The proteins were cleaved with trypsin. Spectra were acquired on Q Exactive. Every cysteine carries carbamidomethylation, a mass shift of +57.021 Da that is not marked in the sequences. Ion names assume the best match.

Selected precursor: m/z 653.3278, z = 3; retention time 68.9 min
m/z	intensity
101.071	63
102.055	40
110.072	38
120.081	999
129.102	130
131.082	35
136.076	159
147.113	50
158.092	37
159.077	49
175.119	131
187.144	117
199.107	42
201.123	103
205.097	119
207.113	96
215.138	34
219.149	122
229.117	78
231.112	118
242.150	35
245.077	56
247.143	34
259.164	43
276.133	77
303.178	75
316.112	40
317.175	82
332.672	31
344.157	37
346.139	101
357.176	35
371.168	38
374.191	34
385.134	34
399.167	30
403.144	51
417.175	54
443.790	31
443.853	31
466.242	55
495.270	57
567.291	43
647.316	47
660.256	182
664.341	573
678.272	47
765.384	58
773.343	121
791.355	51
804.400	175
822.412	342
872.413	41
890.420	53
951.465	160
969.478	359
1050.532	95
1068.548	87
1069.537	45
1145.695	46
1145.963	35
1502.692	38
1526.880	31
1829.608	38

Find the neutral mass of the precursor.
1956.962 Da, found by subtracting 1.00728 from the m/z and multiplying the difference by 3.

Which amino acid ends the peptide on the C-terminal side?
R (arginine).

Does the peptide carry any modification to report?
Modifications to report: none.

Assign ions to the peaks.
175.119 (y1 +R); 303.178 (y3 +AG); 466.242 (y4 +Y); 567.291 (y5 +T); 664.341 (y6 +P); 332.672 (y6++); 765.384 (y7 +T); 822.412 (y8 +G); 969.478 (y9 +F); 1068.548 (y10 +V); 276.133 (b2 +QF); 678.272 (b6); 791.355 (b7 +L); 890.420 (b8 +V); 158.092 (y1-NH3); 374.191 (y7-H2O++); 804.400 (y8-H2O); 951.465 (y9-H2O); 1050.532 (y10-H2O); 346.139 (b3-NH3); 417.175 (b4-NH3); 660.256 (b6-H2O); 773.343 (b7-H2O); 872.413 (b8-H2O); 101.071 (a1); 647.316 (precursor-H2O+++); 131.082 (internal SA-CO); 159.077 (internal SA); 199.107 (internal TP); 201.123 (internal DL-CO); 205.097 (internal FG); 219.149 (internal VF-CO); 229.117 (internal DL); 245.077 (internal ED); 247.143 (internal VF); 316.112 (internal AED); 357.176 (internal GTPT); 403.144 (internal SAED); 102.055 (immonium E); 120.081 (immonium F); 136.076 (immonium Y)

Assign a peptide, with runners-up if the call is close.
QFSAEDLVVFGTPTYAGR
Conf.: 0.99

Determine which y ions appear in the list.
y1, y3, y4, y5, y6, y7, y8, y9 and y10.

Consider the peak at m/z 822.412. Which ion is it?
m/z 822.412: y8, the last 8 residues (GTPTYAGR), charge 1+.

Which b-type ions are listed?
b2, b6, b7 and b8.